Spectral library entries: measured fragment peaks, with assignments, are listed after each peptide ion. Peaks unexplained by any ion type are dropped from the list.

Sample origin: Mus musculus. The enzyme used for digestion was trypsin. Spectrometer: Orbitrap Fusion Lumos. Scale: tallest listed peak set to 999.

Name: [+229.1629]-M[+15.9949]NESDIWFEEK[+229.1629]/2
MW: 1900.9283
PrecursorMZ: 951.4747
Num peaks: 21
120.081 40 F immonium
159.092 67 W immonium
230.171 999 cleaved tag
376.276 333 y1
427.251 76 b2-CH4SO
505.319 170 y2
556.294 102 b3-CH4SO
616.352 24 y3-H2O
634.362 128 y3
643.325 44 b4-CH4SO
758.352 794 b5-CH4SO
781.431 209 y4
822.350 65 b5
871.436 208 b6-CH4SO
919.472 139 prec-CH4SO++
967.509 149 y5
1057.516 93 b7-CH4SO
1080.593 73 y6
1204.584 35 b8-CH4SO
1282.649 41 y8
1333.625 51 b9-CH4SO
Match confidence: secure

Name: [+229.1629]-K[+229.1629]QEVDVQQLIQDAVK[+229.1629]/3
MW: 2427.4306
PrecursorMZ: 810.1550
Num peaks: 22
230.171 999 cleaved tag
242.150 69 QL internal
376.276 890 y1
422.769 198 b3++
472.302 125 b4++
475.345 164 y2
529.817 982 b5++
546.382 389 y3
579.352 148 b6++
579.853 193 b6++ isotope
587.430 105 b1
643.381 355 b7++
661.411 153 y4
707.411 242 b8++
707.910 247 b8++ isotope
772.444 85 y5-NH3
789.469 268 y5
902.552 137 y6
1058.624 270 b5
1126.664 58 y8-NH3
1285.754 72 b7
1286.759 73 b7 isotope
Match confidence: secure

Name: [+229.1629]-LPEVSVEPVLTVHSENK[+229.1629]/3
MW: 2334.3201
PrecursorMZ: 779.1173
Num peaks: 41
169.134 190 PV-CO internal
173.129 56 TV-CO internal
187.108 49 VS internal
197.129 221 PV internal
199.108 59 PE-CO internal
201.124 57 TV internal
225.099 80 HS internal
227.103 176 PE internal
229.119 41 EV internal
230.171 999 cleaved tag
237.135 45 VH internal
310.213 72 PVL internal
315.260 273 a1
326.172 87 PEV internal
343.255 477 b1
376.277 304 y1
413.204 70 PEVS internal
413.226 102 y5-H2O++
422.231 116 y5++
490.320 209 y2
569.351 232 b3
619.363 241 y3
641.315 50 PEVSVE internal
668.420 243 b4
706.395 585 y4
737.442 226 b5-H2O
755.452 400 b5
825.444 48 y5-H2O
826.526 70 a6
836.510 81 b6-H2O
843.454 385 y5
854.520 202 b6
942.523 103 y6
955.568 57 a7
983.563 600 b7
1043.571 102 y7
1080.615 50 b8
1156.653 51 y8
1179.684 75 b9
1352.777 62 y10
1353.779 64 y10 isotope
Match confidence: secure

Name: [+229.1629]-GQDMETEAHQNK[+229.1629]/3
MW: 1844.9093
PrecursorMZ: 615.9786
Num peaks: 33
181.109 96 AH-CO internal
209.103 170 AH internal
213.087 68 ET-H2O internal
230.170 771 cleaved tag
231.098 70 ET internal
244.092 46 QD internal
266.125 114 HQ internal
287.192 81 b1
337.162 43 AHQ internal
376.276 371 y1
378.222 242 y4++
405.227 47 y5-NH3++
413.740 44 y5++
415.251 85 b2
473.292 124 y2-NH3
490.319 725 y2
530.277 999 b3
600.368 52 y3-H2O
601.351 353 y3-NH3
618.377 834 y3
661.318 417 b4
755.436 194 y4
762.366 140 a5
790.360 613 b5
826.472 65 y5
863.414 83 a6
873.398 206 b6-H2O
891.408 274 b6
992.455 240 a7
1002.438 115 b7-H2O
1020.450 832 b7
1063.494 94 a8
1091.486 385 b8
Match confidence: secure

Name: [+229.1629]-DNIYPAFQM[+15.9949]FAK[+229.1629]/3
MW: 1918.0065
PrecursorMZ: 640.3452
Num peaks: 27
120.081 930 F immonium
136.076 562 Y immonium
141.103 168 PA-CO internal
169.098 229 PA internal
230.171 546 cleaved tag
276.135 108 FQ internal
316.166 56 PAF internal
345.198 122 b1
376.277 679 y1
431.246 100 a2
444.225 64 PAFQ internal
447.314 620 y2
459.241 683 b2
544.330 592 a3
572.325 999 b3
594.382 527 y3
677.419 312 y4-CH4SO
707.394 202 a4
735.389 945 b4
741.419 75 y4
805.478 96 y5-CH4SO
832.442 115 b5
875.483 104 a6
903.478 348 b6
952.548 35 y6-CH4SO
1022.550 35 a7
1050.547 50 b7
Match confidence: secure

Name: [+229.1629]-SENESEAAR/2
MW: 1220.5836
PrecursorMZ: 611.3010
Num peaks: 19
158.093 243 y1-NH3
175.119 999 y1
229.130 90 y2-NH3
230.171 581 cleaved tag
288.119 56 SEA internal
300.167 50 y3-NH3
317.194 188 y3
446.246 86 b2
533.269 136 y5
560.288 142 b3
602.296 116 prec-H2O++
661.338 58 a4
689.332 271 b4
748.369 64 a5
758.352 101 b5-H2O
776.360 295 b5
877.410 143 a6
905.404 386 b6
976.444 159 b7
Match confidence: secure